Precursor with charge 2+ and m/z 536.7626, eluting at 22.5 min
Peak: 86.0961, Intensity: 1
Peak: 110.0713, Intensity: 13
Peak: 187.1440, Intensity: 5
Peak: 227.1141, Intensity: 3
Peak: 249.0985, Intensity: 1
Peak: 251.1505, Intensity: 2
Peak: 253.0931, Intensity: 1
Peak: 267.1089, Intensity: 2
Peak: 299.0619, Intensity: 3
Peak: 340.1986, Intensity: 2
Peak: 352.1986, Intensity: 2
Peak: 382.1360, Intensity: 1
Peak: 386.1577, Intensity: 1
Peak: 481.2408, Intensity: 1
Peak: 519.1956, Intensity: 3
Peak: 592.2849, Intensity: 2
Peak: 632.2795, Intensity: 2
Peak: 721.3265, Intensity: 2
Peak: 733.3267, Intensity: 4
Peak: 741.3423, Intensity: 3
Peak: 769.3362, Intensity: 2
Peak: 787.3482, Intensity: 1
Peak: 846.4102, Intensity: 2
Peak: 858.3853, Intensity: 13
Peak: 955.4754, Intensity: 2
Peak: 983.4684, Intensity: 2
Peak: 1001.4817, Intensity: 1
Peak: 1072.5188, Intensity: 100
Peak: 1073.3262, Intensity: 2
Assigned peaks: 227.11: y2 +HA | 340.20: y3 +L | 592.28: y5 +HD | 721.33: y6 +E | 858.39: y7 +H | 352.20: b3 +TIH | 481.24: b4 +E | 733.33: b6 +HD | 846.41: b7 +L | 983.47: b8 +H | 187.14: a2 | 955.48: a8 | 1072.52: parent | 382.14: int(EHD) | 519.20: int(HEHD) | 86.10: L/I immonium | 110.07: H immonium
What it could be: {"TIHEHDLHA": 0.99}
Modifications: none | Chemical formula: C46H69N15O15 | Calculated mass: 1071.5098 Da | Backbone bonds with an ion: 6 of 8 | Source protein: Zinc transporter ZIP10 (SLC39A10, Q9ULF5) | Organism: Homo sapiens

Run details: Organism: Homo sapiens. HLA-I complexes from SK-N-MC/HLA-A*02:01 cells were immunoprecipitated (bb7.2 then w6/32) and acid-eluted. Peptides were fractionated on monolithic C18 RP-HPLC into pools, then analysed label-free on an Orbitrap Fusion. Sample conditions: run type: fraction series; strain: SK-N-MC expressing HLA-A*02:01; material: cells; health: Ewing sarcoma; treatment: untreated; extract: HLA class I peptides (bb7.2 immunoprecipitation); fraction: 1. Protease: none. The mass spectrometer was Orbitrap Fusion.